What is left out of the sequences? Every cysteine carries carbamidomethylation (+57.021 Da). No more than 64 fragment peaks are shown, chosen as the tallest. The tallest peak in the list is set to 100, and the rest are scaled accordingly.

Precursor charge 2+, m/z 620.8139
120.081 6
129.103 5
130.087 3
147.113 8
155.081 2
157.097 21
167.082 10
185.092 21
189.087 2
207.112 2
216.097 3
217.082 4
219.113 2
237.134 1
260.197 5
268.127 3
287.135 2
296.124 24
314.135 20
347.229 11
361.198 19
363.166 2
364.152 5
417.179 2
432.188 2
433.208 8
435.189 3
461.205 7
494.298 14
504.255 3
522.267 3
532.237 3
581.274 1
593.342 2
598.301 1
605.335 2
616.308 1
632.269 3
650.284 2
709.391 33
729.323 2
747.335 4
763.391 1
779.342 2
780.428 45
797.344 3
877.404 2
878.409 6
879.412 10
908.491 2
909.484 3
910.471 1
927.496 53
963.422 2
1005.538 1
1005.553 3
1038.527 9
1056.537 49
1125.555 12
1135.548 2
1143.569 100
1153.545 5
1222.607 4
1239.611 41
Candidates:
  PSEFASQFSLK [very high, 99%]
Mods: none; Calculated monoisotopic mass: 1239.6136 Da; Precursor mass error: -0.2 ppm; Matched intensity: 80%; Precursor neutral mass: 1239.613 Da
Fragment annotation: 1143.569 [y10+], 927.496 [y8+], 1056.537 [y9+], 780.428 [y7+], 709.391 [y6+], 296.124 [b3-H2O+], 185.092 [b2+], 157.097 [a2+], 314.135 [b3+], 494.298 [y4+], 1125.555 [y10-H2O+], 347.229 [y3+], 167.082 [b2-H2O+], 1038.527 [y9-H2O+], 433.208 [a4+], 147.113 [y1+], 461.205 [b4+], 120.081 [imm(F)], 364.152 [internal SEF], 260.197 [y2+], 129.103 [y1-H2O+], 747.335 [b7+], 217.082 [internal SE], 532.237 [b5+], 130.087 [y1-NH3+], 216.097 [internal SQ], 435.189 [internal SEFA], 909.484 [y8-H2O+], 605.335 [y5-NH3+], 363.166 [internal SQF], 189.087 [internal SE-CO], 963.422 [b9-H2O+], 287.135 [internal ASQ], 729.323 [b7-H2O+], 219.113 [internal FA], 910.471 [y8-NH3+]

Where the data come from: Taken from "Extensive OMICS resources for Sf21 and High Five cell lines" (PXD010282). Organisms in this study: Spodoptera frugiperda and Trichoplusia ni. The sample: strain: High Five; material: cells; extract: tryptic peptides, high pH reversed-phase prefractionated; method: MaxQuant Andromeda peak list, HCD FTMS. The digest was prepared with trypsin. Peaks come from MaxQuant's processed lists, in which most multiply charged fragments are given as 1+.